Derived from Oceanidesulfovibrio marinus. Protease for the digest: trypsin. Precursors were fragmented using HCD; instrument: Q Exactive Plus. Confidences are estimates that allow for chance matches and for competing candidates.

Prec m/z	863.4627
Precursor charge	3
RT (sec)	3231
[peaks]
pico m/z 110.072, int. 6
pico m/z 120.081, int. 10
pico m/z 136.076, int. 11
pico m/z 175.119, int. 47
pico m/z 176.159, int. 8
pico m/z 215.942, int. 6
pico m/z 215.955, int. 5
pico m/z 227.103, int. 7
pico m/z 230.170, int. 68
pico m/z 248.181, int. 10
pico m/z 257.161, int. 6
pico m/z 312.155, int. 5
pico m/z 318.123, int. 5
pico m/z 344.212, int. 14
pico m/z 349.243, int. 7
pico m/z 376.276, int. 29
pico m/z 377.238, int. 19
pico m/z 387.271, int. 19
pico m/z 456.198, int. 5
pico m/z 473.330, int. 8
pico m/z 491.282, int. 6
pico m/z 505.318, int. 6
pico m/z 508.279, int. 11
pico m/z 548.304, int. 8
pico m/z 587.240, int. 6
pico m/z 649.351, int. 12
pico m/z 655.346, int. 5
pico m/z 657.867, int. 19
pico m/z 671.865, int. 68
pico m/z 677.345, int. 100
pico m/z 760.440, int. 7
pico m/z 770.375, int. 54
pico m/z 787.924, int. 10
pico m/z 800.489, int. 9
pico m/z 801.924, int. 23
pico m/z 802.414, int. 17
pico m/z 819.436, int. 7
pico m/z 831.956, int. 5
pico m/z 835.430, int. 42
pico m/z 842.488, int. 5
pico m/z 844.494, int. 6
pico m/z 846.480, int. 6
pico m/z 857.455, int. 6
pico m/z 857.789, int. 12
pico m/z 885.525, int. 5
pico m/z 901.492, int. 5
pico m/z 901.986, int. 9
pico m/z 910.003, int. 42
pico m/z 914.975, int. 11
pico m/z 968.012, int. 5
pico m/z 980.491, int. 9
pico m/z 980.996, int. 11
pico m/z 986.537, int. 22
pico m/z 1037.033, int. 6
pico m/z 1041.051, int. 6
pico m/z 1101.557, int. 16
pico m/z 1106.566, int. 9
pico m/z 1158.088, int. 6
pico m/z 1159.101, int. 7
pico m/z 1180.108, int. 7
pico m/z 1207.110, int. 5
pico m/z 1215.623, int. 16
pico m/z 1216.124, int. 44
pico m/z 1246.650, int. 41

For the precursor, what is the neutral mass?
2587.366 Da, i.e. (m/z − 1.00728) × 3.

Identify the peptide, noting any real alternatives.
[+229.1629]-FMFDQSK[+229.1629]PYPEMIELVR
ID confidence: firm, 99%
Other contenders: -

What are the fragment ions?
m/z 120.08: Imm-F
m/z 136.08: Imm-Y
m/z 175.12: y(1)
m/z 227.10: int(PE)
m/z 230.17: whole tag
m/z 257.16: y(2)-NH3
m/z 349.24: a(1)
m/z 377.24: b(1)
m/z 387.27: y(3)
m/z 508.28: b(2)
m/z 655.35: b(3)
m/z 671.87: b(7)++
m/z 760.44: y(6)
m/z 770.38: b(4)
m/z 801.92: b(9)++
m/z 857.46: prec-H2O+++
m/z 857.79: prec-NH3+++
m/z 901.49: y(13)-NH3++
m/z 901.99: y(13)-NH3++ isotope
m/z 910.00: y(13)++
m/z 914.98: b(11)++
m/z 980.49: b(12)++
m/z 981.00: b(12)++ isotope
m/z 986.54: y(8)
m/z 1037.03: b(13)++
m/z 1041.05: y(15)++
m/z 1101.56: b(14)++
m/z 1106.57: y(16)++
m/z 1158.09: b(15)++
m/z 1246.65: y(10)

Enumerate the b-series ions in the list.
b1, b2, b3, b4, b7, b9, b11, b12, b13, b14 and b15.

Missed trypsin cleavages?
None present.